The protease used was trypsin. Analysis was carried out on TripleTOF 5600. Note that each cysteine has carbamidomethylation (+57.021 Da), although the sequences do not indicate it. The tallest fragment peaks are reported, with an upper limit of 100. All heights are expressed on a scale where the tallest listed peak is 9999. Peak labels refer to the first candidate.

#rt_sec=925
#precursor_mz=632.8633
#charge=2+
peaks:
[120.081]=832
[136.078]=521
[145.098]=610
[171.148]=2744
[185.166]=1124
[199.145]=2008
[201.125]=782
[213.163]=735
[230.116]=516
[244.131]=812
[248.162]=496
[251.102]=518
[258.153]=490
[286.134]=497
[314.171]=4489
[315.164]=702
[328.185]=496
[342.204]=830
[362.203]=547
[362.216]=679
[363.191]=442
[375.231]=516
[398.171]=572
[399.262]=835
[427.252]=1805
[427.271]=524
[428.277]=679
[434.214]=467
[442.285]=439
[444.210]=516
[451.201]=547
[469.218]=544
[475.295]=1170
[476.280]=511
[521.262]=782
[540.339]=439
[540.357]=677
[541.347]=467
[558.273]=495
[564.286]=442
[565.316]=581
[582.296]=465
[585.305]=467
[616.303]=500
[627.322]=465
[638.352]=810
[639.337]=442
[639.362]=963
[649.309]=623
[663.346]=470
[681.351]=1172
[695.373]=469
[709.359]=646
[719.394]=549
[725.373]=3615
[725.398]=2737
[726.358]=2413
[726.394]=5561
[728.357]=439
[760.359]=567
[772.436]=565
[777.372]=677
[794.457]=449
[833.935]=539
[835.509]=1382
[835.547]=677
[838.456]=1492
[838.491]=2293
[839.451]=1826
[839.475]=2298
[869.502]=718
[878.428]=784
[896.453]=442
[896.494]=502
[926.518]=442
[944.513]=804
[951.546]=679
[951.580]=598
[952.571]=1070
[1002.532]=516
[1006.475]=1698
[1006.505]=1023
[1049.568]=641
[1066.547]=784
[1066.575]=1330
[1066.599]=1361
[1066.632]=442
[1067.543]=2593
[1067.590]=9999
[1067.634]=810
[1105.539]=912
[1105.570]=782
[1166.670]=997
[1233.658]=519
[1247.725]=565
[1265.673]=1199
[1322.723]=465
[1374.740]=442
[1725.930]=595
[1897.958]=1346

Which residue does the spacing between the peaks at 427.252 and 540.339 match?
They sit 113.087 apart, and that matches leucine or isoleucine (L/I) (residue mass 113.084).

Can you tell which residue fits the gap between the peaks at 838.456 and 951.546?
Measured gap 113.090 versus residue mass 113.084: a match to leucine or isoleucine (L/I).

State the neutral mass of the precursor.
Neutral mass = 2 × (m/z − 1.00728) = 1263.712 Da.

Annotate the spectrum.
b3+ 314.171; y6+ 725.373; a2+ 171.148; b2+ 199.145; b4+ 427.252; y7+ 838.456; y9+ 1066.575; y4+ 475.295; a4+ 399.262; int. DLI 342.204; y5+ 638.352; y8+ 951.546; y9-NH3+ 1049.568; b7-H2O+ 772.436; y3+ 362.203; Imm-Y 136.078; y8++ 476.280; y2+ 248.162; int. VDL 328.185; y6++ 363.191; b5+ 540.339

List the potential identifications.
  VVDLISYINTK, high

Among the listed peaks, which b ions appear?
b2, b3, b4 and b5.